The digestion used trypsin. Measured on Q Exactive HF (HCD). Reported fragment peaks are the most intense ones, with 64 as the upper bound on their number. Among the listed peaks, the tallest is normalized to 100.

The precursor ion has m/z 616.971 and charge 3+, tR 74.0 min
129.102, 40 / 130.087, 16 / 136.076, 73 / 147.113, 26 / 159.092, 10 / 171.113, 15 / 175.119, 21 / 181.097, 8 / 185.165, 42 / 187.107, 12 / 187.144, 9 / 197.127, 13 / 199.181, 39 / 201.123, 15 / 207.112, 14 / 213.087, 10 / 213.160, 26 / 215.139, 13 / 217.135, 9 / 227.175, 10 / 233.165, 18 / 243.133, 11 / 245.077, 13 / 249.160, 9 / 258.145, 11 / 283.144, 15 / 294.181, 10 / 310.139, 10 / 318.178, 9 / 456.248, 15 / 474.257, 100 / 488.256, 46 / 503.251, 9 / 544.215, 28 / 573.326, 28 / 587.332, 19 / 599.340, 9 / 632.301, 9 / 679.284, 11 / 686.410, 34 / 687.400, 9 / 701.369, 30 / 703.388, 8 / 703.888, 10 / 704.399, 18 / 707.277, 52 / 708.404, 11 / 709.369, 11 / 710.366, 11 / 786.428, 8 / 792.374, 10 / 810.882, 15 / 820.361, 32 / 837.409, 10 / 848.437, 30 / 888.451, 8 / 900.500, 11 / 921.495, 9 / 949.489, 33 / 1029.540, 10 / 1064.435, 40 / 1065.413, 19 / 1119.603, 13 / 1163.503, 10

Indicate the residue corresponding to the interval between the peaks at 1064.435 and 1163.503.
Between the peaks lies a gap of 99.068, matching valine (V), for which the residue mass is 99.068.

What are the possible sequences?
HGFSDYLEDVLVPTEK (99%)

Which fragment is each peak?
y1 at 147.113, y4 at 474.257, y5 at 573.326, y6 at 686.410, y8 at 900.500, y9 at 1029.540, y13^3 at 503.251, b5 at 544.215, b6 at 707.277, b7 at 820.361, b9 at 1064.435, b10 at 1163.503, y1-18 at 129.102, y1-17 at 130.087, y2-18 at 258.145, y4-18 at 456.248, a6 at 679.284, immonium Y at 136.076